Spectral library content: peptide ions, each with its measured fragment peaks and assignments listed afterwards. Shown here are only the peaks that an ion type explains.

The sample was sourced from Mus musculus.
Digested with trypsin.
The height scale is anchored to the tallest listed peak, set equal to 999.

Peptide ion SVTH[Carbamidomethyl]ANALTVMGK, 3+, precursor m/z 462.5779
BEGIN PEAKS
104.05;86 <imm. M>
110.07;189 <imm. H>
129.10;619 <y1-18>
130.09;220 <y1-17>
147.11;374 <y1>
159.11;999 <a2>
173.13;213 <internal-VT-28>
185.13;79 <internal-AL>
186.12;147 <y2-18>
187.11;210 <b2>
201.12;219 <internal-VT>
204.13;605 <y2>
296.14;278 <internal-TH[Carbamidomethyl]>
335.17;634 <y3>
434.24;182 <y4>
481.22;79 <internal-TH[Carbamidomethyl]AN>
535.29;570 <y5>
549.79;92 <y10(2+)>
553.27;109 <b5>
648.38;150 <y6>
667.31;267 <b6>
738.35;437 <b7>
904.49;103 <y9>
END PEAKS
Match probability: 0.85

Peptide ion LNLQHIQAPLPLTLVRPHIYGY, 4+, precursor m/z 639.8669
BEGIN PEAKS
110.07;458 <imm. H>
136.08;999 <imm. Y>
182.08;259 <y1>
211.11;237 <b2-17>
228.13;616 <b2>
239.10;256 <y2>
379.21;349 <internal-LQH>
402.17;268 <y3>
606.34;273 <b5>
714.90;878 <y12(2+)>
905.47;243 <y7>
918.51;260 <b8>
1004.53;317 <y8>
1117.61;275 <y9>
1218.67;542 <y10>
1428.80;486 <y12>
END PEAKS
Match probability: 0.99